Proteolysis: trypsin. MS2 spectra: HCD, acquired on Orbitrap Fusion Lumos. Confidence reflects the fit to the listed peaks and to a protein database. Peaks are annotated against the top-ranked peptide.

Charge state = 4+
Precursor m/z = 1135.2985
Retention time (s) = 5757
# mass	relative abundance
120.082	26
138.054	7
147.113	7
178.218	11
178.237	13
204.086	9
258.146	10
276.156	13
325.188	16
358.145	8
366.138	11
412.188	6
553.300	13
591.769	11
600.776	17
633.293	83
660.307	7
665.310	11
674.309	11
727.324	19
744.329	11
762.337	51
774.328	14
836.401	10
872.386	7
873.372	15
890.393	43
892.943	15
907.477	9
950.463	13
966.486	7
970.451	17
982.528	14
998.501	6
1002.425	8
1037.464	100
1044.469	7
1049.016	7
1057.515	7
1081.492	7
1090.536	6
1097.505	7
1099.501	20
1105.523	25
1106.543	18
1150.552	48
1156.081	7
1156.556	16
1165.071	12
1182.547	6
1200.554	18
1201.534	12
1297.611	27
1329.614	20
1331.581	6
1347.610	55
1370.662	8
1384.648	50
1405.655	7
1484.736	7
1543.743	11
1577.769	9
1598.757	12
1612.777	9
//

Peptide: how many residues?
A total of 40 residues.

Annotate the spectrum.
immonium F 120.082
y1+ 147.113
y2-H2O+ 258.146
y2+ 276.156
PVQ internal 325.188
EPM internal 358.145
PVQLD internal 553.300
b11-H2O++ 591.769
b11++ 600.776
y5+ 633.293
b12-H2O++ 665.310
b12++ 674.309
y6-H2O+ 744.329
y6+ 762.337
b7+ 774.328
b15++ 836.401
y7-H2O+ 872.386
y7-NH3+ 873.372
y7+ 890.393
b16++ 892.943
b17++ 950.463
b9+ 970.451
y8+ 1037.464
b19-NH3++ 1049.016
b19++ 1057.515
b10-H2O+ 1081.492
b10+ 1099.501
y19++ 1105.523
y9+ 1150.552
b21-H2O++ 1156.081
b21-NH3++ 1156.556
b21++ 1165.071
b11-H2O+ 1182.547
b11+ 1200.554
y10+ 1297.611
b12-H2O+ 1329.614
b12+ 1347.610
b25++ 1370.662
y11+ 1384.648
b26-NH3++ 1405.655
b14+ 1543.743
b29++ 1577.769
y13+ 1598.757
b30-NH3++ 1612.777

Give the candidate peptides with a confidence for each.
EGSQEKDPVETFPVQLDLTTNPQGESLDVSFLFQEPMEEK
Probability: 99%

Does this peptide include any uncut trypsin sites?
The sequence shows 1: after K6.

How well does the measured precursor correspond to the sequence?
Calculated m/z: 1135.2915; error: +6.1 ppm.